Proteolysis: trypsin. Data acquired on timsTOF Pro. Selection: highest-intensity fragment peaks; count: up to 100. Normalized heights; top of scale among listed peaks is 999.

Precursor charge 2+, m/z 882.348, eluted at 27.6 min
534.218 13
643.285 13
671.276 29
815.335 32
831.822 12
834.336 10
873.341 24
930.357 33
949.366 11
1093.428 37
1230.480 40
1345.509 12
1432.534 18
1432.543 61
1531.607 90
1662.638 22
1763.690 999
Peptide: TMVSDHYDYSEC(+57.02)TR, firm
Modifications: carbamidomethylation on C12 | Theoretical neutral mass: 1762.6927 Da | Explained intensity: 99% | Bond coverage: 8 of 13 | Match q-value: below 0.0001 | Stretches of unproven order: Y9-R14
Fragment annotation:
  1763.69 parent+
  1531.61 y12+
  1432.54 y11+
  1230.48 y9+
  1093.43 y8+
  930.36 y7+
  815.34 y6+
  671.28 b6+
  873.34 parent-H2O++
  1662.64 y13+
  643.29 a6+
  534.22 b5+
  831.82 y13++
  1345.51 y10+
  949.37 b8+
  834.34 b7+